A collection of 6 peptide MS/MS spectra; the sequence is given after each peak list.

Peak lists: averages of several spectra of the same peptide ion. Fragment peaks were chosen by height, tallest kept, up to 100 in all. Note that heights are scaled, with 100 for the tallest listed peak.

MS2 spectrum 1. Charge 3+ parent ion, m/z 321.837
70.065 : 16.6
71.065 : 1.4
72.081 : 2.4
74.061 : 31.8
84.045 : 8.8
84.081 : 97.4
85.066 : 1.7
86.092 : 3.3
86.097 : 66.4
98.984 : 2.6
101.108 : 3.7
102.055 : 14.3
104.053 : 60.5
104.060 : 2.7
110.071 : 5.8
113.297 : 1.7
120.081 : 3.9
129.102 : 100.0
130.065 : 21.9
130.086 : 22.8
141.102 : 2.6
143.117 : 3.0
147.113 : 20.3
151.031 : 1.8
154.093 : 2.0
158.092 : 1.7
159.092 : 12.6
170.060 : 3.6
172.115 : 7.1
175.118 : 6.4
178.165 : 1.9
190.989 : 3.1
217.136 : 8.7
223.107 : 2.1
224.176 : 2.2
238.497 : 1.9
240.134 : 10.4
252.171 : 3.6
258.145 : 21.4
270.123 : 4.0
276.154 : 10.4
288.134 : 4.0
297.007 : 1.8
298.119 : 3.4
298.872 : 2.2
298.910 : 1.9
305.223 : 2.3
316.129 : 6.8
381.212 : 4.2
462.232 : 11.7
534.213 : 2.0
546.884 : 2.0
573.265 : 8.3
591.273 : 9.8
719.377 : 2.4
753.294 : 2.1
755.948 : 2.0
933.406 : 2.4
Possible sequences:
1. LMKEWEK (very strong)
Cleavages seen: 5 of 6; Order not fixed by the main ion series: L1-M2
Interpreted peaks:
* 129.102 = y1-H2O
* 84.081 = immonium K-NH3
* 86.097 = immonium L/I
* 104.053 = immonium M
* 74.061 = y1^2
* 130.086 = y1-NH3
* 130.065 = y2-NH3^2
* 258.145 = y2-H2O
* 147.113 = y1
* 102.055 = immonium E
* 159.092 = immonium W
* 462.232 = y3
* 276.154 = y2
* 591.273 = y4
* 84.045 = immonium E-H2O
* 217.136 = a2
* 573.265 = y4-H2O
* 316.129 = internal EW
* 288.134 = internal EW-CO
* 101.108 = immonium K
* 298.119 = internal EW-H2O
* 719.377 = y5
* 223.107 = y3-NH3^2

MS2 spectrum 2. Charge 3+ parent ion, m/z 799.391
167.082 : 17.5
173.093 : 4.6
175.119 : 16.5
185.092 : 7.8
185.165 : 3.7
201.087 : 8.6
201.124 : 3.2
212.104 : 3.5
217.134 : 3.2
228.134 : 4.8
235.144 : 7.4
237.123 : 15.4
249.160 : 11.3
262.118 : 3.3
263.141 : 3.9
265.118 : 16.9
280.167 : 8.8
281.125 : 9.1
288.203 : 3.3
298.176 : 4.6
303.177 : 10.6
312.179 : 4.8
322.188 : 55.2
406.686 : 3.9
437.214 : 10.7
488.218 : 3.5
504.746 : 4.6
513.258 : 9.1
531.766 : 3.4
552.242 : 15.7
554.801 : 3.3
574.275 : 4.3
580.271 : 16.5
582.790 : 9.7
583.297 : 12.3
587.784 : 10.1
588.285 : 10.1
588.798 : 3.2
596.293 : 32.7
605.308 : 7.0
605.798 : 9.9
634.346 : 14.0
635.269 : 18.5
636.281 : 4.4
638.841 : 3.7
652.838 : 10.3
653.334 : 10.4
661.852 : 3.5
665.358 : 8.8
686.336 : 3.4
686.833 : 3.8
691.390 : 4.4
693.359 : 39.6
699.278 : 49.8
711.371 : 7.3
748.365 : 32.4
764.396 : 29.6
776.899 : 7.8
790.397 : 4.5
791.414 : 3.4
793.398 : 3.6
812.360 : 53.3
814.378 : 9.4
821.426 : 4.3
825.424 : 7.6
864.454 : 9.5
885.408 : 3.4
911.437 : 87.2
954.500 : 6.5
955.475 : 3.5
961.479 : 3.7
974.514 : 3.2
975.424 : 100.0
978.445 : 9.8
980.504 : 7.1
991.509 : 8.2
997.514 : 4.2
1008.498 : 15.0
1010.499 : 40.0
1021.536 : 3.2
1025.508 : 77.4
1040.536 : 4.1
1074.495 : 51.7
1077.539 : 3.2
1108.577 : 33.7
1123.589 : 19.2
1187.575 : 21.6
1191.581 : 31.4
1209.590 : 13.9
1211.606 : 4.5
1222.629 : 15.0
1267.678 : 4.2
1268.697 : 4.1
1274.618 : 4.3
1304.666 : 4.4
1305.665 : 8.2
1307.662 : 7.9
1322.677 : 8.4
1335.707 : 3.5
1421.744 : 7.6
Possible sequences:
1. AELEHIAFNPSLVYLM(ox)DDFR (very strong)
Cleavages seen: 15 of 19; Order not fixed by the main ion series: A1-E2, L3-H5, F8-N9
Interpreted peaks:
* 975.424 = y7
* 911.437 = y7-CH4SO
* 1025.508 = b9
* 322.188 = y2
* 812.360 = y6
* 1074.495 = y8
* 699.278 = y5
* 1010.499 = y8-CH4SO
* 693.359 = b6
* 596.293 = b11-H2O^2
* 748.365 = y6-CH4SO
* 1191.581 = b11-H2O
* 764.396 = b7
* 1187.575 = y9
* 1123.589 = y9-CH4SO
* 167.082 = internal PS-H2O
* 175.119 = y1
* 580.271 = b5
* 552.242 = y4
* 1209.590 = b11
* 437.214 = y3
* 653.334 = b12-NH3^2
* 652.838 = b12-H2O^2
* 513.258 = b9^2
* 280.167 = internal PSL-H2O
* 665.358 = a6
* 201.087 = b2
* 1322.677 = b12
* 1305.665 = b12-NH3
* 1307.662 = y11-CH4SO
* 185.092 = internal PS
* 1421.744 = b13
* 235.144 = internal VY-CO
* 711.371 = b13^2
* 605.308 = b11^2
* 173.093 = a2
* 298.176 = internal PSL
* 504.746 = b9-NH3^2
* 1304.666 = b12-H2O
* 1274.618 = y10
* 997.514 = a9
* 406.686 = y6^2
* 263.141 = internal VY
* 686.833 = y11^2 iso1
* 793.398 = precursor-H2O^3
* 212.104 = internal NP
* 488.218 = y7^2
* 686.336 = y11^2
* 262.118 = internal FN
* 201.124 = internal SL

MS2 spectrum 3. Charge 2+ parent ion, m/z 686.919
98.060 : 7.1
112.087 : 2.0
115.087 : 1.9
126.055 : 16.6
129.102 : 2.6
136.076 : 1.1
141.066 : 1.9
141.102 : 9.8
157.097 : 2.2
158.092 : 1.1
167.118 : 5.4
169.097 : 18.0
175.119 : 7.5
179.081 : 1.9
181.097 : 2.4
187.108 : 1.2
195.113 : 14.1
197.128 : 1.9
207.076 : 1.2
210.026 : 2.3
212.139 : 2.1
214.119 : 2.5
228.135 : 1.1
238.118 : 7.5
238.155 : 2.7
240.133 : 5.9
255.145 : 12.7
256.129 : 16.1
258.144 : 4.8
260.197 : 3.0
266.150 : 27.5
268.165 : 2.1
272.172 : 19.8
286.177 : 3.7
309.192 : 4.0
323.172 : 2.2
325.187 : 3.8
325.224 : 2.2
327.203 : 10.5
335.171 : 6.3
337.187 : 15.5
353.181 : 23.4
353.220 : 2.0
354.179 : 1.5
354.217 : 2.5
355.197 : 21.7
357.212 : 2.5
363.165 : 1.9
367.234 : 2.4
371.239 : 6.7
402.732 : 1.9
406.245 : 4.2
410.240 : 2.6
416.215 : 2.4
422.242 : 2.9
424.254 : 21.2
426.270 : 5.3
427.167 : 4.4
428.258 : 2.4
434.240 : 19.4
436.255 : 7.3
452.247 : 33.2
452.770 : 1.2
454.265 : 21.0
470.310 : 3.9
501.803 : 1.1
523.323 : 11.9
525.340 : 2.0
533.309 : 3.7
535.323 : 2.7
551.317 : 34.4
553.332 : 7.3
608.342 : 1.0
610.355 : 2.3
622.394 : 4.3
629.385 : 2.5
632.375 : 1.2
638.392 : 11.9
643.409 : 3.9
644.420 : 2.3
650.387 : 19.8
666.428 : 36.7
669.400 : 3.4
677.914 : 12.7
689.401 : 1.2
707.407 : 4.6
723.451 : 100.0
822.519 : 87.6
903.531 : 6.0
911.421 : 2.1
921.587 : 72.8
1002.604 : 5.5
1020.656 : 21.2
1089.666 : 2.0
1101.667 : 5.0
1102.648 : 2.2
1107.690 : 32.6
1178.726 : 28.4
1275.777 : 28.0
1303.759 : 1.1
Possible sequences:
1. PPASVVVGPVVVPR (very strong)
Cleavages seen: 12 of 13; Order not fixed by the main ion series: P9-V10
Interpreted peaks:
* 723.451 = y7
* 822.519 = y8
* 921.587 = y9
* 666.428 = y6
* 551.317 = b6
* 452.247 = b5
* 1107.690 = y11
* 1178.726 = y12
* 1275.777 = y13
* 266.150 = b3
* 353.181 = b4
* 355.197 = internal PASV
* 424.254 = a5
* 1020.656 = y10
* 454.265 = internal PASVV
* 272.172 = y2
* 650.387 = b7
* 434.240 = b5-H2O
* 169.097 = internal PA
* 256.129 = internal PAS
* 195.113 = b2
* 677.914 = precursor-H2O^2
* 255.145 = y2-NH3
* 638.392 = y13^2
* 523.323 = a6
* 141.102 = internal PA-CO
* 238.118 = internal PAS-H2O
* 175.119 = y1
* 553.332 = internal PASVVV
* 371.239 = y3
* 335.171 = b4-H2O
* 903.531 = b10
* 240.133 = internal ASV-H2O
* 1002.604 = b11
* 167.118 = a2
* 1101.667 = b12
* 258.144 = internal ASV
* 707.407 = b8
* 622.394 = a7
* 470.310 = y4
* 325.187 = a4
* 286.177 = internal SVV
* 533.309 = b6-H2O
* 238.155 = a3
* 129.102 = internal VG-CO
* 354.217 = y3-NH3
* 357.212 = internal ASVV
* 629.385 = y13-H2O^2
* 157.097 = internal VG
* 268.165 = internal SVV-H2O
* 112.087 = immonium R-NH3
* 353.220 = internal VVGP
* 197.128 = internal PV
* 354.179 = b4 iso1
* 187.108 = internal SV
* 632.375 = b7-H2O
* 689.401 = b8-H2O
* 158.092 = y1-NH3

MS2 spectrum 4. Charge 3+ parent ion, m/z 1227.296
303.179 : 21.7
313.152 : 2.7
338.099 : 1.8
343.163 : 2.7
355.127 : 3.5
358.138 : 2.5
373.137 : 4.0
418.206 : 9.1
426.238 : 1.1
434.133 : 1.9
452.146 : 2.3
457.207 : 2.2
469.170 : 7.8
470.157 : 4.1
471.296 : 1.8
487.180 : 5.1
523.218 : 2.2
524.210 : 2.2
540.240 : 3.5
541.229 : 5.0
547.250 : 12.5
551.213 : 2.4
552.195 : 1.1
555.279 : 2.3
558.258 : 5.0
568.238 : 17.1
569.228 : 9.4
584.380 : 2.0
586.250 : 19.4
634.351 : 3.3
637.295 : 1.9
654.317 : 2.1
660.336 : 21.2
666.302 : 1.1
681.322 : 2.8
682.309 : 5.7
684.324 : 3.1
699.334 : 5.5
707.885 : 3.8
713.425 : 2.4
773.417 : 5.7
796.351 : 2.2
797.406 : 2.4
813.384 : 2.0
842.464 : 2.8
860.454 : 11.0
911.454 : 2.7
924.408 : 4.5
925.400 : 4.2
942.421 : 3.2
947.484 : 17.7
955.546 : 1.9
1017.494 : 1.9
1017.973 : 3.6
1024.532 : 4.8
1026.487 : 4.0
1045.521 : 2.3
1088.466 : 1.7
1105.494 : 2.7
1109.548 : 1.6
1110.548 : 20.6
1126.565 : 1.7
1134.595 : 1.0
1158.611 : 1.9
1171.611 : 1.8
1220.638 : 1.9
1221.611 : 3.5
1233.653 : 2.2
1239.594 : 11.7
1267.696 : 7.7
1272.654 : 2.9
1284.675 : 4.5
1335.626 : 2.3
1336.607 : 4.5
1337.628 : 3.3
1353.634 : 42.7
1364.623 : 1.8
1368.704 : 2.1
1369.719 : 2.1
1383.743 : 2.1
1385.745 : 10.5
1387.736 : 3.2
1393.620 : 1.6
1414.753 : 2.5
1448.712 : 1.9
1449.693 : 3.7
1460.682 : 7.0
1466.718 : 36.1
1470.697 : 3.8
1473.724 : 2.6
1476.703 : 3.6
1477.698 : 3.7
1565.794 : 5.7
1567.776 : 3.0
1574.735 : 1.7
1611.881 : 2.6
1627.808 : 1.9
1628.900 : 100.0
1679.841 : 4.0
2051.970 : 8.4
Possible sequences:
1. LKDM(ox)WKKKQAQVKENENVINEYSSILEDQR (strong)
Cleavages seen: 14 of 29; Order not fixed by the main ion series: L1-K13, E14-E16, Q29-R30
Interpreted peaks:
* 1353.634 = y11
* 1466.718 = y12
* 303.179 = y2
* 660.336 = y5
* 1110.548 = y9
* 947.484 = y8
* 547.250 = y4
* 1239.594 = y10
* 860.454 = y7
* 418.206 = y3
* 2051.970 = y17
* 1565.794 = y13
* 773.417 = y6
* 487.180 = internal ENEN
* 1336.607 = y11-NH3
* 373.137 = internal ENE
* 1026.487 = y17^2
* 1679.841 = y14
* 1449.693 = y12-NH3
* 1017.973 = y17-NH3^2
* 355.127 = internal ENE-H2O
* 1337.628 = y11-NH3 iso1
* 343.163 = internal ENV
* 358.138 = internal NEN
* 1335.626 = y11-H2O
* 457.207 = internal NENV
* 1448.712 = y12-H2O

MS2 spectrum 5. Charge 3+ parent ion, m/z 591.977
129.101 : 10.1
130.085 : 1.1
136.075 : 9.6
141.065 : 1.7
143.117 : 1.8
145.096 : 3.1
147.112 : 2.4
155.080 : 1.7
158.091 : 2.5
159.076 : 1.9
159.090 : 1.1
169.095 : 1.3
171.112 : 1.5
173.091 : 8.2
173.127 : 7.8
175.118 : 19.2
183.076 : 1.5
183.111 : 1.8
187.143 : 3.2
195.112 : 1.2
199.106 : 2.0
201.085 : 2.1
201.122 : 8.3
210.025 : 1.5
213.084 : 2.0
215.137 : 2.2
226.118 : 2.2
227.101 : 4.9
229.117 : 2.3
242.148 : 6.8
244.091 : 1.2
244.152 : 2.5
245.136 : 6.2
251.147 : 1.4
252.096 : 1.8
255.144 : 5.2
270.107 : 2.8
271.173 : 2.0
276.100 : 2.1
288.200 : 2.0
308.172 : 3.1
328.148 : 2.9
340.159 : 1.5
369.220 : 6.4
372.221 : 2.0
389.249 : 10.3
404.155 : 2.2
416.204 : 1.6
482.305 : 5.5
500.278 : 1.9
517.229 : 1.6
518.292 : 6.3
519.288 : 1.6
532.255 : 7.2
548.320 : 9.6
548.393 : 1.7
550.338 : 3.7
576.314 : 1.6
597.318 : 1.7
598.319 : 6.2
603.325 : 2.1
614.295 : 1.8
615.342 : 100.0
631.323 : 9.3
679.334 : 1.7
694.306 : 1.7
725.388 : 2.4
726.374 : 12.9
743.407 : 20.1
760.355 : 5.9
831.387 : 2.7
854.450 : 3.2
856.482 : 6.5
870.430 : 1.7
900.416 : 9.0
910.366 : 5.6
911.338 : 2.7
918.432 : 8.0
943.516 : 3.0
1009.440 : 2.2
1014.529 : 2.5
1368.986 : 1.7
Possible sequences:
1. KM(ox)QQVEASLQPETLR (very strong)
Cleavages seen: 11 of 14; Order not fixed by the main ion series: K1-Q4
Interpreted peaks:
* 615.342 = y5
* 743.407 = y6
* 175.118 = y1
* 726.374 = y6-NH3
* 389.249 = y3
* 631.323 = b5
* 900.416 = b8-H2O
* 201.122 = internal SL
* 173.091 = internal EA-CO
* 918.432 = b8
* 173.127 = internal SL-CO
* 532.255 = b4
* 242.148 = internal LQ
* 856.482 = y7
* 518.292 = y4
* 598.319 = y5-NH3
* 760.355 = b6
* 227.101 = internal PE
* 187.143 = internal TL-CO
* 308.172 = y5^2
* 943.516 = y8
* 328.148 = internal PET
* 831.387 = b7
* 158.091 = y1-NH3
* 1014.529 = y9
* 725.388 = y6-H2O
* 229.117 = internal VE
* 215.137 = internal TL
* 226.118 = internal QP
* 404.155 = internal M(ox)QQ
* 201.085 = internal EA
* 276.100 = internal M(ox)Q
* 603.325 = a5
* 199.106 = internal PE-CO
* 271.173 = y2-NH3
* 288.200 = y2
* 372.221 = y3-NH3
* 159.076 = internal AS
* 500.278 = y4-H2O
* 614.295 = b5-NH3
* 183.111 = internal SL-H2O
* 141.065 = internal AS-H2O
* 597.318 = y5-H2O
* 519.288 = y4 iso1
* 416.204 = b7^2
* 183.076 = internal EA-H2O

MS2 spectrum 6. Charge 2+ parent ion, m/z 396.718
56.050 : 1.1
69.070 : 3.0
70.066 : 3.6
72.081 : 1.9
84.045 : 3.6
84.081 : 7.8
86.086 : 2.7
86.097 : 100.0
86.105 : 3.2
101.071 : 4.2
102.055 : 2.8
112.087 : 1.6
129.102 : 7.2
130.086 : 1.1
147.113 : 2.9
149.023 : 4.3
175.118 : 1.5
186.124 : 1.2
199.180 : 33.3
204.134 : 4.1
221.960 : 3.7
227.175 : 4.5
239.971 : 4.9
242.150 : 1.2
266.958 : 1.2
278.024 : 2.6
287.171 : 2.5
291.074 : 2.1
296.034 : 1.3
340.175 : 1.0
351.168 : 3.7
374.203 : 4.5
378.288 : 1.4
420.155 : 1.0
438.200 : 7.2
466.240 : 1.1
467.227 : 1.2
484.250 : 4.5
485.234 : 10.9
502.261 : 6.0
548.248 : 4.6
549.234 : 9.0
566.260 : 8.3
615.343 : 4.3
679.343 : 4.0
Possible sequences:
1. IIQSM(ox)GK (very strong)
Cleavages seen: 6 of 6; Order not fixed by the main ion series: none
Interpreted peaks:
* 86.097 = immonium L/I
* 199.180 = a2
* 549.234 = y5-NH3
* 566.260 = y5
* 84.081 = immonium K-NH3
* 129.102 = y1-H2O
* 438.200 = y4
* 502.261 = y5-CH4SO
* 548.248 = y5-H2O
* 374.203 = y4-CH4SO
* 227.175 = b2
* 615.343 = y6-CH4SO
* 101.071 = immonium Q
* 204.134 = y2
* 679.343 = y6
* 351.168 = y3
* 84.045 = immonium Q-NH3
* 147.113 = y1
* 287.171 = y3-CH4SO
* 242.150 = internal IQ
* 186.124 = y2-H2O
* 130.086 = y1-NH3
* 420.155 = internal QSM(ox)G
* 340.175 = y6^2

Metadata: The biological source of the sample is Mus musculus. The spectra were recorded with HCD fragmentation.